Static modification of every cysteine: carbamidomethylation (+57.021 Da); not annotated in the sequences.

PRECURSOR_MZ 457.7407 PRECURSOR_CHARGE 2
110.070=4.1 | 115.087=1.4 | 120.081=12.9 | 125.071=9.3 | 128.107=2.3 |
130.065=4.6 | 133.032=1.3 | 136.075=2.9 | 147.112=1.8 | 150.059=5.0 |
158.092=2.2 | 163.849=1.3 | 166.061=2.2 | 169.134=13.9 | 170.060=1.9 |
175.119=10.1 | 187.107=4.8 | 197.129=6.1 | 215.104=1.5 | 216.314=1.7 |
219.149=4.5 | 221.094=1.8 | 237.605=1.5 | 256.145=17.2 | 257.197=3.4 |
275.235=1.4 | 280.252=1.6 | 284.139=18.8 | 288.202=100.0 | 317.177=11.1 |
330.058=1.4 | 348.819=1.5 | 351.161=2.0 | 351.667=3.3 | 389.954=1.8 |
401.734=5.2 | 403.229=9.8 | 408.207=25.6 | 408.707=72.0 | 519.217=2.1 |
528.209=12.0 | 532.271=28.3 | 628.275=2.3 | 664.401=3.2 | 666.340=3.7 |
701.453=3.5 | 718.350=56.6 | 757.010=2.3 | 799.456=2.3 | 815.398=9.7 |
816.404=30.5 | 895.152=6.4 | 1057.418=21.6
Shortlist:
- VPWEDLR (prob. 0.99)
Modified residues: none | Matched intensity: 56% | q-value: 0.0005 | Measured neutral mass: 913.467 Da
Peak labels:
m/z 158.092: y1-NH3
m/z 169.134: a2
m/z 175.119: y1
m/z 197.129: b2
m/z 256.145: internal PW-CO
m/z 284.139: internal PW
m/z 288.202: y2
m/z 351.161: y5-NH3++
m/z 403.229: y3
m/z 408.207: y6++
m/z 528.209: internal PWED
m/z 532.271: y4
m/z 718.350: y5
m/z 815.398: y6

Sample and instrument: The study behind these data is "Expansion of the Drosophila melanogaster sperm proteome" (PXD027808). The sample material stems from Drosophila melanogaster. Sample conditions: strain: w1118; material: sperm from seminal vesicles; time: 7 days old; medium: cornmeal medium. The digestion used trypsin. Instrument used: Q Exactive.